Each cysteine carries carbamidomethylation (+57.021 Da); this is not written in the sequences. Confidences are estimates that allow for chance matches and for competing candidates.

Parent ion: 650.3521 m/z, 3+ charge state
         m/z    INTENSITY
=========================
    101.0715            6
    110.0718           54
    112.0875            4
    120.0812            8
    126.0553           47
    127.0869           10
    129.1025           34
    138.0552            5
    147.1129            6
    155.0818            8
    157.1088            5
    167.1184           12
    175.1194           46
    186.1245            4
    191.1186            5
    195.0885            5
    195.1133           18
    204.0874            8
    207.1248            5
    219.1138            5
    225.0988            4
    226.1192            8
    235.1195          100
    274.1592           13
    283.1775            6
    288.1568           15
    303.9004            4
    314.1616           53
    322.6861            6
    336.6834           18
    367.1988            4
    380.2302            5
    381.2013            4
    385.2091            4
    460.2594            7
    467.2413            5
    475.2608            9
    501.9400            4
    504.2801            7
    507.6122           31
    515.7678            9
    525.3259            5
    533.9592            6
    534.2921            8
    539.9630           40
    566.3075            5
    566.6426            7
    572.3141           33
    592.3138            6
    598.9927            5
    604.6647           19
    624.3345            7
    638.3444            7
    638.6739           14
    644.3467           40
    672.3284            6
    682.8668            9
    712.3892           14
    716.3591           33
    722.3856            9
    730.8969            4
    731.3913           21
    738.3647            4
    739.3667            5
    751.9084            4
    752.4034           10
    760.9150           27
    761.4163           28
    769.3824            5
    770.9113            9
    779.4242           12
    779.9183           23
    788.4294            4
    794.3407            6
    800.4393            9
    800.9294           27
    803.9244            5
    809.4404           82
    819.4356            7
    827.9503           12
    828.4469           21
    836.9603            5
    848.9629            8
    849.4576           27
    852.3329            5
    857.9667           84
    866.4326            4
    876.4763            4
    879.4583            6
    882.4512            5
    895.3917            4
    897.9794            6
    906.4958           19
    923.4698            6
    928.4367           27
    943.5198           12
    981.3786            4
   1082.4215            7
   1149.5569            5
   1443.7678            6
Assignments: 175.1194 -> y(1) +R, 525.3259 -> y(4) +PPR, 712.3892 -> y(11)(2+), 760.9150 -> y(12)(2+) +P, 809.4404 -> y(13)(2+) +P, 539.9630 -> y(13)(3+), 857.9667 -> y(14)(2+) +P, 572.3141 -> y(14)(3+), 906.4958 -> y(15)(2+) +P, 604.6647 -> y(15)(3+), 235.1195 -> b(2) +HP, 157.1088 -> y(1)-H2O, 752.4034 -> y(12)-NH3(2+), 800.9294 -> y(13)-NH3(2+), 849.4576 -> y(14)-NH3(2+), 897.9794 -> y(15)-NH3(2+), 314.1616 -> b(3)-H2O, 879.4583 -> b(15)-NH3(2+), 207.1248 -> a(2), 644.3467 -> p-H2O(3+), 167.1184 -> internal PP-CO, 195.1133 -> internal PP, 101.0715 -> Q immonium, 110.0718 -> H immonium, 112.0875 -> R-NH3 immonium, 120.0812 -> F immonium, 761.4163 -> y(12)(2+) isotope
Peptide matches:
#1 HPPPPPFQNQQRPPRR [0.90]
Formula: C87H133N31O21; Theoretical neutral mass: 1948.0292 Da; Cleavages seen: 7 of 15; Protein match: Proline-rich protein 4 (PRR4, Q16378); Protein positions: 82-97; Species: Homo sapiens; Precursor neutral mass: 1948.034 Da

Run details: The specimen is from Homo sapiens. Sample details: material: stimulated saliva; extract: LysC and trypsin digest; method: nano-LC C18 reversed phase, Q Exactive HF, top12 DDA HCD. Proteins were proteolysed with trypsin. Tandem mass spectra were obtained by HCD.